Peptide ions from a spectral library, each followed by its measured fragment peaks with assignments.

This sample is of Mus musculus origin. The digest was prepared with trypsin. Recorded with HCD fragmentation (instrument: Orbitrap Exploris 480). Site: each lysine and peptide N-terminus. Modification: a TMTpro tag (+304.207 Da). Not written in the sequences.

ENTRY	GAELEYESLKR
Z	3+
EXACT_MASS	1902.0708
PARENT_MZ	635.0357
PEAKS
- 136.076 0.238 "imm(Y)"
- 158.093 0.040 "y1-NH3"
- 175.120 0.369 "y1"
- 179.171 0.028
- 226.606 0.149
- 226.614 0.253
- 230.172 0.209
- 232.178 0.069
- 293.115 0.041
- 305.216 0.107 "tag ion"
- 362.238 0.072 "b1"
- 388.290 0.082
- 404.275 0.141 "y4++"
- 433.276 0.056 "b2"
- 534.325 0.060 "a3"
- 547.390 0.029
- 550.329 0.187 "y6++"
- 562.319 0.363 "b3"
- 590.398 0.153 "y2-NH3"
- 607.424 0.028 "y2"
- 629.366 0.031
- 646.407 0.043
- 647.407 0.088 "a4"
- 652.423 0.032
- 671.392 0.073 "y8++"
- 675.404 0.167 "b4"
- 703.483 0.047 "y3-NH3"
- 735.915 0.041 "y9++"
- 747.509 0.034
- 771.933 0.031
- 776.453 0.052 "a5"
- 790.514 0.111 "y4-NH3"
- 799.945 0.051
- 804.447 0.464 "b5"
- 807.542 0.102 "y4"
- 835.962 0.033
- 836.463 0.038
- 836.966 0.054
- 837.466 0.086
- 862.972 0.110
- 863.469 0.149
- 865.478 0.133
- 870.985 0.151
- 871.482 0.639
- 871.981 1.000
- 873.035 0.039
- 873.987 0.735
- 885.980 0.033
- 886.480 0.049
- 886.982 0.092
- 888.987 0.040
- 889.490 0.059
- 919.560 0.065 "y5-NH3"
- 936.585 0.076 "y5"
- 938.514 0.033
- 939.515 0.076 "a6"
- 943.531 0.031
- 967.510 0.089 "b6"
- 1082.621 0.043 "y6-NH3"
- 1096.559 0.095 "b7"
- 1099.650 0.190 "y6"
- 1165.575 0.036 "b8-H2O"
- 1181.638 0.030
- 1182.646 0.030
- 1183.583 0.042 "b8"
- 1186.660 0.031
- 1228.692 0.167 "y7"
- 1313.700 0.041
- 1341.781 0.095 "y8"
- 1444.761 0.031
- 1470.822 0.094 "y9"
- 1509.781 0.062
- 1511.787 0.067
- 1515.800 0.030
- 1516.804 0.062
- 1518.803 0.059
- 1519.806 0.062
- 1547.784 0.038
- 1561.812 0.042
- 1562.805 0.051
- 1563.794 0.091
- 1564.794 0.119
- 1569.815 0.058
- 1571.822 0.074
- 1573.830 0.074
- 1574.824 0.113
- 1578.822 0.172
- 1580.817 0.392
- 1582.818 0.455
- 1586.836 0.269
- 1588.837 0.280
- 1590.846 0.396
- 1592.854 0.460
- 1606.818 0.048
- 1608.812 0.058
- 1609.816 0.083
- 1611.814 0.093
- 1614.833 0.068
- 1618.846 0.059
- 1620.846 0.080
END
Conf.: firm, 99%